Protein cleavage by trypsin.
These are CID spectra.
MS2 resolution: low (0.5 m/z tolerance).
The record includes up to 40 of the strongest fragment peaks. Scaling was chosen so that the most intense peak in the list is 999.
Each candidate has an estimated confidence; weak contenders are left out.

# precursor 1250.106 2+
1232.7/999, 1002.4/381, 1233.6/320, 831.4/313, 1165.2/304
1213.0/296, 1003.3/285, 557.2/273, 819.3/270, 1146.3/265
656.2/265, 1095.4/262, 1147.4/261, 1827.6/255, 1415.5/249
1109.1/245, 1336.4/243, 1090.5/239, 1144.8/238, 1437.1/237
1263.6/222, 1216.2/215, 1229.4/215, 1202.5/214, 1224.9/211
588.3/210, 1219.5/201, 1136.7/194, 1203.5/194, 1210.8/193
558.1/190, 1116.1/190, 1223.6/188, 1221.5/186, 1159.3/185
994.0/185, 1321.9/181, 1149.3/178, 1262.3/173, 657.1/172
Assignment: [Carbamidomethyl]-QQFLVYC[Carbamidomethyl]EIDGSGNGWTVLQK (0.30)
Observed mass: 2498.197 Da
Fragment assignments: 557.2 b4-NH3, 588.3 y5, 656.2 b5-NH3, 819.3 b6-NH3, 831.4 y7, 1002.4 y9, 1003.3 y9+i, 1146.3 y11, 1221.5 b9-NH3, 1336.4 b10-NH3